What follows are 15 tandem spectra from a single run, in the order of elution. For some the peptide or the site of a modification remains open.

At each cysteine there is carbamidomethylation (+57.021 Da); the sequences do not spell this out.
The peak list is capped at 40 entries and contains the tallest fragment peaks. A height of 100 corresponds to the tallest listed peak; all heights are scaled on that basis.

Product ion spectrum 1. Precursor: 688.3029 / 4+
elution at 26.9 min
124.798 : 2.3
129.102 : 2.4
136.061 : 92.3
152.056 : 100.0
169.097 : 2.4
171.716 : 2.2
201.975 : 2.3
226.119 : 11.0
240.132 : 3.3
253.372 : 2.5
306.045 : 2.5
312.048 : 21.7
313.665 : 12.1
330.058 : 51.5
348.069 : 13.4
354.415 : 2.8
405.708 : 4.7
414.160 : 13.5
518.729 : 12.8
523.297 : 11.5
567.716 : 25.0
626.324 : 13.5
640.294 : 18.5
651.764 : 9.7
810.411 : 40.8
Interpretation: S[Phospho]RGSGHSQEQPAPQPSGGDPSPPQER
Confidence in the match: less likely
Also possible: SRGS[Phospho]GHSQEQPAPQPSGGDPSPPQER (less likely); SRGSGHS[Phospho]QEQPAPQPSGGDPSPPQER (less likely)
The doubt is over which residue is modified.
What each peak is for the first candidate: 313.665 y5²⁺, 405.708 y7²⁺, 414.160 internal PSGGD, 518.729 b10-H3PO4²⁺, 567.716 b10²⁺, 626.324 y5, 651.764 b12²⁺, 810.411 y7

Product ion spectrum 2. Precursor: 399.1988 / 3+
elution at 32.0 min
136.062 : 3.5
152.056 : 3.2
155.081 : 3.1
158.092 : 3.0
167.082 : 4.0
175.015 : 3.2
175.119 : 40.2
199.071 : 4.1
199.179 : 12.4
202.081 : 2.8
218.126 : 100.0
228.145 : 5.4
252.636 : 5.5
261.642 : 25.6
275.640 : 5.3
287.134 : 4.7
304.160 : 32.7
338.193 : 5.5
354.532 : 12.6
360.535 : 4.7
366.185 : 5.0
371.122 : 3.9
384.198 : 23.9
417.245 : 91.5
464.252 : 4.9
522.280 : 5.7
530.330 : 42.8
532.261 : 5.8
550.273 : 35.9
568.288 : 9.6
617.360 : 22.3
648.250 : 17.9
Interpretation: RAS[Phospho]SPSLIER
Confidence in the match: about even
Also possible: RASS[Phospho]PSLIER (about even)
The doubt is over which residue is modified.
What each peak is for the first candidate: 158.092 y1-NH3, 175.119 y1, 228.145 b2, 287.134 y2-NH3, 304.160 y2, 384.198 b4-H3PO4, 417.245 y3, 530.330 y4, 568.288 b6-H3PO4, 617.360 y5, 648.250 b6-H2O

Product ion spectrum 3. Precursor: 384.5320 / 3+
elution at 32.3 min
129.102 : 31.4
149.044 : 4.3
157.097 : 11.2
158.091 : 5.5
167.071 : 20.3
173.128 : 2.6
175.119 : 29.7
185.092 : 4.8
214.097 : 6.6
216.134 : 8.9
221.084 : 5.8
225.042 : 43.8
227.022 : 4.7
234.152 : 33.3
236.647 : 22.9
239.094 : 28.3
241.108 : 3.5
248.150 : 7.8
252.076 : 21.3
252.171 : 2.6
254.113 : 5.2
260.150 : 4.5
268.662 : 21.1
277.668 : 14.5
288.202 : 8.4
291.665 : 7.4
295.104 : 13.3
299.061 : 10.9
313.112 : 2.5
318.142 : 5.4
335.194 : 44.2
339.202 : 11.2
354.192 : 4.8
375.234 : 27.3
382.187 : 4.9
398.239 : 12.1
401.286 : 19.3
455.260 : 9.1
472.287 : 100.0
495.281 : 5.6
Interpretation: SKLS[Phospho]PSPSLR
Confidence in the match: highly likely
Also possible: none
Elemental formula: C46H83N14O18P
What each peak is: 158.091 y1-NH3, 175.119 y1, 216.134 b2, 236.647 y4²⁺, 248.150 b5-H3PO4²⁺, 288.202 y2, 291.665 b6-H3PO4²⁺, 375.234 y3, 398.239 b4-H3PO4, 455.260 y4-NH3, 472.287 y4

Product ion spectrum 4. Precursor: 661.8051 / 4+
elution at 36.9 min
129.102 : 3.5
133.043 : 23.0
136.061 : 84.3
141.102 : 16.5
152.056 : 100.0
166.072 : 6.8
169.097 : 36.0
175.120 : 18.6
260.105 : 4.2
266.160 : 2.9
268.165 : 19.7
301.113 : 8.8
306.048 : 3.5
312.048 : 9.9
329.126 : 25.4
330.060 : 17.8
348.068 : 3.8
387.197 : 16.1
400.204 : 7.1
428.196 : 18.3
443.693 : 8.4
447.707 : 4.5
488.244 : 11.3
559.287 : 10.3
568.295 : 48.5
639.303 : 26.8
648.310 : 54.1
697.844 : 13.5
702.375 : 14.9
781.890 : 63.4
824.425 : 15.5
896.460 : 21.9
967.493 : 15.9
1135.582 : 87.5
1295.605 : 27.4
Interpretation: HKS[Phospho]TSSTLCPAVCPAAGHTLTPDR
Confidence in the match: less likely
Also possible: HKSTS[Phospho]STLCPAVCPAAGHTLTPDR (less likely); HKSTSS[Phospho]TLCPAVCPAAGHTLTPDR (less likely); HKST[Phospho]SSTLCPAVCPAAGHTLTPDR (less likely)
The doubt is over which residue is modified.
What each peak is for the first candidate: 133.043 immonium C(cam), 141.102 internal PA-CO, 169.097 internal PA, 175.120 y1, 260.105 internal VC, 266.160 b2, 268.165 internal PAV, 329.126 internal CPA, 387.197 y3, 428.196 internal CPAV, 488.244 y4, 559.287 y11-H2O²⁺, 568.295 y11²⁺, 639.303 y12-H2O²⁺, 648.310 y12²⁺, 697.844 y13²⁺, 702.375 y6, 781.890 y15²⁺, 824.425 b8-H3PO4, 896.460 y8, 967.493 y9, 1135.582 y11, 1295.605 y12

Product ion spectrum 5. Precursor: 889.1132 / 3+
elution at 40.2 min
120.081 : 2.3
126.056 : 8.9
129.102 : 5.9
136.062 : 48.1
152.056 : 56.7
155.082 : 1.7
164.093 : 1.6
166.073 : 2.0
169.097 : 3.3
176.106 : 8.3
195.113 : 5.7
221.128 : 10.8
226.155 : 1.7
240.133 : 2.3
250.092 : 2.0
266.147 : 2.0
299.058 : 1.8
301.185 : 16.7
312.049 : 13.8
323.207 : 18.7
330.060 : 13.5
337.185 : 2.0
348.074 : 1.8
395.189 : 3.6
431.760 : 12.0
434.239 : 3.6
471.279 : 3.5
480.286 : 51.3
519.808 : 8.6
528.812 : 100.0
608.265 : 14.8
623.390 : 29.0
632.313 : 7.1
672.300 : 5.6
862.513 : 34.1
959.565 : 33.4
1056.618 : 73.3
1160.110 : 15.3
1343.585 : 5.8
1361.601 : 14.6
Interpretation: FTPPAESGS[Phospho]PSKETLPPPAAPPKPGK
Confidence in the match: less likely
Also possible: FTPPAESGSPSKET[Phospho]LPPPAAPPKPGK (less likely); FTPPAESGSPS[Phospho]KETLPPPAAPPKPGK (less likely); FTPPAES[Phospho]GSPSKETLPPPAAPPKPGK (less likely)
The doubt is over which residue is modified.
What each peak is for the first candidate: 120.081 immonium F, 129.102 y1-H2O, 155.082 internal PG, 169.097 internal PA, 195.113 internal PP, 221.128 a2, 226.155 internal PK, 240.133 internal PAA, 266.147 internal PPA, 301.185 y3, 323.207 internal PPK, 337.185 internal PPAA, 395.189 internal PPAE, 431.760 y9²⁺, 434.239 internal PPPAA, 480.286 y10²⁺, 528.812 y11²⁺, 623.390 y6, 862.513 y9, 959.565 y10, 1056.618 y11, 1160.110 y24-H3PO4²⁺

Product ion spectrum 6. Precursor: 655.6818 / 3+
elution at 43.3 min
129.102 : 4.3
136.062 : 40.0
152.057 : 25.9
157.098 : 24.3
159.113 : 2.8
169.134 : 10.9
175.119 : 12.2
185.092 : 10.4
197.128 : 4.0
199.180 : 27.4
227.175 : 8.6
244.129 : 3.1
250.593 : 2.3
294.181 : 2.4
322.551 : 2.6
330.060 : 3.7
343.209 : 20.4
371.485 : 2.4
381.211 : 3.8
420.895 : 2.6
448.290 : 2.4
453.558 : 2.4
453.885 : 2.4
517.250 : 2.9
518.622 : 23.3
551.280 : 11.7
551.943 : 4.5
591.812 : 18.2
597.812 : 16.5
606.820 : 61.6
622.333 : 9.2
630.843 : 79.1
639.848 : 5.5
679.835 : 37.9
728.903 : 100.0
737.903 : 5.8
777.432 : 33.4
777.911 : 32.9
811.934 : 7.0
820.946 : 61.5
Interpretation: LISPPVPPRPTQTAS[Phospho]PAR
Confidence in the match: more likely than not
Also possible: LISPPVPPRPTQT[Phospho]ASPAR (less likely)
The doubt is over which residue is modified.
What each peak is for the first candidate: 157.098 internal SP-CO, 169.134 internal PV-CO, 175.119 y1, 185.092 internal SP, 197.128 internal PV, 199.180 a2, 227.175 b2, 294.181 internal PPV, 343.209 y3, 381.211 internal SPPV, 551.280 y15³⁺, 630.843 y12-H3PO4²⁺, 679.835 y12²⁺, 728.903 y14-H3PO4²⁺, 777.432 y15-H3PO4²⁺, 811.934 b15²⁺, 820.946 y16-H3PO4²⁺

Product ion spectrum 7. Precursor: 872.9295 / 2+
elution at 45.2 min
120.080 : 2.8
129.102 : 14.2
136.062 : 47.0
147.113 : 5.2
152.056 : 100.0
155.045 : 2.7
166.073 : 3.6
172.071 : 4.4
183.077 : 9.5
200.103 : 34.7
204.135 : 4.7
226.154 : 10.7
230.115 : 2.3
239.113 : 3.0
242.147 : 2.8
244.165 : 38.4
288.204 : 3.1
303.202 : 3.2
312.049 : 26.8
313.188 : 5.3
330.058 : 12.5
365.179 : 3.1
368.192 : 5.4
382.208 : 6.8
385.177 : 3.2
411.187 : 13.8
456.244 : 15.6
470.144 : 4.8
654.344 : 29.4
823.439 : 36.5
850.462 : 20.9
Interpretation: AQLSVQTS[Phospho]PVPTPDPK
Confidence in the match: more likely than not
Also possible: AQLSVQT[Phospho]SPVPTPDPK (less likely)
The doubt is over which residue is modified.
What each peak is for the first candidate: 129.102 y1-H2O, 147.113 y1, 183.077 b2-NH3, 200.103 b2, 226.154 y2-H2O, 244.165 y2, 313.188 b3, 382.208 b4-H2O, 411.187 internal PTPD, 456.244 y4, 654.344 y6, 850.462 y8

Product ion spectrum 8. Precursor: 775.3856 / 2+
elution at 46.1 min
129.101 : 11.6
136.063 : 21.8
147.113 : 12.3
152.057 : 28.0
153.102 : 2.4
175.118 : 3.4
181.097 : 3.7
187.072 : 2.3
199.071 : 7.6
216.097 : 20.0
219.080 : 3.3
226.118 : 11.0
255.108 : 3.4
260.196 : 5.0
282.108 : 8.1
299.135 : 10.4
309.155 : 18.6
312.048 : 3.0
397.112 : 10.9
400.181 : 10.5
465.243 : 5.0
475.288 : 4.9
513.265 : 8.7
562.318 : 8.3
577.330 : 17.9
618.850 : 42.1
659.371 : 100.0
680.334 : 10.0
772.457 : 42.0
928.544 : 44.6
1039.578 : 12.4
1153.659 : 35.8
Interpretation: TNT[Phospho]PQGVLPSSQLK
Confidence in the match: almost certain
Also possible: none
Elemental formula: C63H109N18O25P
What each peak is: 129.101 y1-H2O, 147.113 y1, 199.071 b2-NH3, 216.097 b2, 226.118 internal PQ, 260.196 y2, 299.135 b3-H3PO4, 397.112 b3, 400.181 internal PSSQ, 475.288 y4, 513.265 internal PSSQL, 562.318 y5, 577.330 y11²⁺, 618.850 y12-H3PO4²⁺, 659.371 y6, 680.334 b7-H3PO4, 772.457 y7, 928.544 y9, 1039.578 y10-NH3, 1153.659 y11

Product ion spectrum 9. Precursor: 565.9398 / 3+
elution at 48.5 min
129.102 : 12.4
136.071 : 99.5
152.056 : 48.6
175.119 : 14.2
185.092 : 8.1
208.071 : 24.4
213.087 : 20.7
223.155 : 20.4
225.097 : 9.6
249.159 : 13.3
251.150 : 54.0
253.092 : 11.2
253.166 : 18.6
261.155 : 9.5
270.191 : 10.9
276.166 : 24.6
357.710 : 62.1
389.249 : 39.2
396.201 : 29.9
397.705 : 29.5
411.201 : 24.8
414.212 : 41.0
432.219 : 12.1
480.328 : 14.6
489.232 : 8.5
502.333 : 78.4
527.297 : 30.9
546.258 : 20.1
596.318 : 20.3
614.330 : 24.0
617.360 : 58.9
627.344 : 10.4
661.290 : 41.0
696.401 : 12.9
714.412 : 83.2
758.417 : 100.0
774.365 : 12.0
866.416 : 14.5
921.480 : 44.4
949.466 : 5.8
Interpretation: HLYISS[Phospho]SNPDLITR
Confidence in the match: about even
Also possible: HLYISSS[Phospho]NPDLITR (about even)
The doubt is over which residue is modified.
What each peak is for the first candidate: 175.119 y1, 185.092 internal PD-CO, 213.087 internal PD, 223.155 a2, 251.150 b2, 276.166 y2, 357.710 y6²⁺, 389.249 y3, 396.201 b3-H2O, 414.212 b3, 502.333 y4, 527.297 b4, 596.318 b5-H2O, 614.330 b5, 617.360 y5, 696.401 y6-H2O, 714.412 y6

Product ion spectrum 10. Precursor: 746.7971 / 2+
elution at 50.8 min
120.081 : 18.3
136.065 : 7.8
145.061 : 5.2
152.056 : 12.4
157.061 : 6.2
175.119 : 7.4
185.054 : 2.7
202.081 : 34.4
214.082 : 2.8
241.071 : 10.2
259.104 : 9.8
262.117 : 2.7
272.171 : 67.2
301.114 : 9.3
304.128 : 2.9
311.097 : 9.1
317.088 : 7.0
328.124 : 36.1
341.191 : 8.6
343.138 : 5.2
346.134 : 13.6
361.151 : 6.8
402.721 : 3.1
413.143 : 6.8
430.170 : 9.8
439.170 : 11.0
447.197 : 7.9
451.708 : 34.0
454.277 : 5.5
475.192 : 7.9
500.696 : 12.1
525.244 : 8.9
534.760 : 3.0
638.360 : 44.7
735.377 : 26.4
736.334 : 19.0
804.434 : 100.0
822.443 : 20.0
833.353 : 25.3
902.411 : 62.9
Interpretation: NSGSFPS[Phospho]PSIS[Phospho]PR
Confidence in the match: almost certain
Also possible: none
Elemental formula: C57H91N17O26P2
What each peak is: 120.081 immonium F, 145.061 internal SG, 175.119 y1, 185.054 b2-NH3, 202.081 b2, 259.104 b3, 272.171 y2, 328.124 b4-H2O, 341.191 y3-H3PO4, 346.134 b4, 439.170 y3, 451.708 y8-H3PO4²⁺, 454.277 y4-H3PO4, 475.192 b5-H2O, 500.696 y8²⁺, 525.244 y9-H3PO4²⁺, 638.360 y6-H3PO4, 736.334 y6, 902.411 y8-H3PO4

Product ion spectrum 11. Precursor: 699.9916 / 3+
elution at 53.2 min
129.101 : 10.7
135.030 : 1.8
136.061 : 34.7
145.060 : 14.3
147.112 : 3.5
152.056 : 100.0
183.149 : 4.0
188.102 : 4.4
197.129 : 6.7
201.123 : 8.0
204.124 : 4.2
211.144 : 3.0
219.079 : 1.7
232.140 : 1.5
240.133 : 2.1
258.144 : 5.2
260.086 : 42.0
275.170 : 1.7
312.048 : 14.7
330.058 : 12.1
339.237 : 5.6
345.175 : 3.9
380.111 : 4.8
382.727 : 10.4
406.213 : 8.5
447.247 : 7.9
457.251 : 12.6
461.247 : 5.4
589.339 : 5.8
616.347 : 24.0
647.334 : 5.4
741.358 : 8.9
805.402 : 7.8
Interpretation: SGDLGDMEPLKGTT[Phospho]PLMQK
Confidence in the match: about even
Also possible: SGDLGDMEPLKGT[Phospho]TPLMQK (less likely)
The doubt is over which residue is modified.
What each peak is for the first candidate: 129.101 y1-H2O, 145.060 b2, 147.112 y1, 258.144 y2-NH3, 260.086 b3, 275.170 y2, 339.237 internal PLK, 406.213 y3, 616.347 y5, 647.334 y11²⁺

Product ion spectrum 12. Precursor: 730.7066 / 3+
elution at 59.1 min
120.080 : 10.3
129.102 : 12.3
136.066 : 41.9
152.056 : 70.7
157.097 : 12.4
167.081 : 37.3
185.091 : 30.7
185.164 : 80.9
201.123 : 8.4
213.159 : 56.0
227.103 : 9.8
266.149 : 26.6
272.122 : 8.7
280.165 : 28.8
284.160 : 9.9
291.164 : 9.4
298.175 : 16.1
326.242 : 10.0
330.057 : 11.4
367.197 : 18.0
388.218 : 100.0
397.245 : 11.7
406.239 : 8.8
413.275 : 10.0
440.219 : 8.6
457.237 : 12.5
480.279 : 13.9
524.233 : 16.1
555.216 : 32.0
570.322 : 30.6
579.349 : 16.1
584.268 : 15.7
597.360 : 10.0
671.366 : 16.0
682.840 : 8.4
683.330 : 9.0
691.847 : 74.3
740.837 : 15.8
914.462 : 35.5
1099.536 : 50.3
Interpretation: VLLSPSIPSVGQDQTLS[Phospho]PGSK
Confidence in the match: almost certain
Also possible: none
Elemental formula: C92H157N24O35P
What each peak is: 129.102 y1-H2O, 157.097 internal VG, 167.081 internal SP-H2O, 185.091 internal SP, 185.164 a2, 201.123 internal LS, 213.159 b2, 266.149 internal PSV-H2O, 272.122 internal SPS, 280.165 internal LSP-H2O, 284.160 internal PSV, 291.164 y3, 298.175 internal LSP, 326.242 b3, 388.218 y4, 397.245 internal IPSV, 413.275 b4, 457.237 y5-H3PO4, 555.216 y5, 570.322 y6-H3PO4, 579.349 b6-H2O, 584.268 internal PSVGQD, 597.360 b6, 671.366 y7-H3PO4, 691.847 y14-H3PO4²⁺, 740.837 y14²⁺, 914.462 y9-H3PO4, 1099.536 y11-H3PO4

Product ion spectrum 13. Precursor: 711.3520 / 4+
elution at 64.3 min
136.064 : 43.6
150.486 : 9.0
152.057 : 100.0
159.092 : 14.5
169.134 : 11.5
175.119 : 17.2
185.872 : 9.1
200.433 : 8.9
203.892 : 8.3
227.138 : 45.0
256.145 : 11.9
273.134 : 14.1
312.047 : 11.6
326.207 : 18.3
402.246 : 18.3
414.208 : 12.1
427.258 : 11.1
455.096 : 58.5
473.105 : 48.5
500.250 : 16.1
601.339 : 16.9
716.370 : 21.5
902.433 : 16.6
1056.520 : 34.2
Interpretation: [Acetyl]-ALVTVSRS[Phospho]PPGSGASTPVGPWDQAVQR
Confidence in the match: about even
Also possible: [Acetyl]-ALVTVS[Phospho]RSPPGSGASTPVGPWDQAVQR (less likely); [Acetyl]-ALVTVSRSPPGSGAST[Phospho]PVGPWDQAVQR (less likely); [Acetyl]-ALVTVSRSPPGSGAS[Phospho]TPVGPWDQAVQR (less likely)
The doubt is over which residue is modified.
What each peak is for the first candidate: 159.092 immonium W, 175.119 y1, 227.138 b2, 326.207 b3, 402.246 y3, 427.258 b4, 500.250 y8²⁺, 601.339 y5, 716.370 y6, 902.433 y7, 1056.520 y9

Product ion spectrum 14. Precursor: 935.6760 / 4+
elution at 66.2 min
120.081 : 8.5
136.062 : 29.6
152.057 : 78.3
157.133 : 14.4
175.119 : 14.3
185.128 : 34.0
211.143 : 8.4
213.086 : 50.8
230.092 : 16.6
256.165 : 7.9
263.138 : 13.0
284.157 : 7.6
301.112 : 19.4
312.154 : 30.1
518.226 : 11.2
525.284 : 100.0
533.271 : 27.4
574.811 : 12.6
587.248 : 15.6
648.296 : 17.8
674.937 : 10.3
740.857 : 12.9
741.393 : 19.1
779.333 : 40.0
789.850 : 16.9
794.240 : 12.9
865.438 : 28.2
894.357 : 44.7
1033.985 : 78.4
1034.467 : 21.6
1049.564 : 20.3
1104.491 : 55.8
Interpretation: LAALKDEPQT[Phospho]VPDVPSFGESPPLS[Phospho]PIDMDTQER
Confidence in the match: about even
Also possible: LAALKDEPQTVPDVPSFGES[Phospho]PPLS[Phospho]PIDMDTQER (less likely); LAALKDEPQTVPDVPS[Phospho]FGESPPLS[Phospho]PIDMDTQER (less likely)
The doubt is over which residue is modified.
What each peak is for the first candidate: 120.081 immonium F, 157.133 a2, 175.119 y1, 185.128 b2, 211.143 internal PL, 213.086 internal PD, 256.165 b3, 284.157 internal VPS, 312.154 internal VPD, 518.226 internal PSFGE, 525.284 b10-H3PO4²⁺, 533.271 y4, 574.811 b11-H3PO4²⁺, 648.296 y5, 740.857 y13-H3PO4²⁺, 779.333 y6, 789.850 y13²⁺, 894.357 y7, 1049.564 b10-H3PO4, 1104.491 y9

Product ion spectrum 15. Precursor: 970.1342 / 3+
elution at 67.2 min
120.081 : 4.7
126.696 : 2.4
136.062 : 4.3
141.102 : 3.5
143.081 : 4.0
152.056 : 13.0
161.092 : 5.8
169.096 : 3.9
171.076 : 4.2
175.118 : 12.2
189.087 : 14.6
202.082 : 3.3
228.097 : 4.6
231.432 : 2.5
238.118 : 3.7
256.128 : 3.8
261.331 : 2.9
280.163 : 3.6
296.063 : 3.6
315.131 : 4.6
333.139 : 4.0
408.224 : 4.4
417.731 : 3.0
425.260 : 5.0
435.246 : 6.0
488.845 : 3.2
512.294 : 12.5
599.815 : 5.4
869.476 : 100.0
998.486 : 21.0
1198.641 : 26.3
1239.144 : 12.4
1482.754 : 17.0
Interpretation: STGSPASLASNLEISQS[Phospho]PTMPFLSLHR
Confidence in the match: more likely than not
Also possible: STGSPASLASNLEIS[Phospho]QSPTMPFLSLHR (less likely)
The doubt is over which residue is modified.
What each peak is for the first candidate: 120.081 immonium F, 161.092 a2, 171.076 b2-H2O, 175.118 y1, 189.087 b2, 228.097 b3-H2O, 238.118 internal SPA-H2O, 256.128 internal SPA, 315.131 b4-H2O, 333.139 b4, 425.260 y3, 435.246 y7²⁺, 512.294 y4, 599.815 y10²⁺, 1198.641 y10, 1482.754 y13-H3PO4

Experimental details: Species sampled: Homo sapiens. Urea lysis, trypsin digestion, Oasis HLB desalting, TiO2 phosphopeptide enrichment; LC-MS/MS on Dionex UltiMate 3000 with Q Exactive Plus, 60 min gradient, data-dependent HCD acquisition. Conditions of this sample: material: cancer cell line. Cleavage enzyme: trypsin. Data were collected on Q Exactive Plus.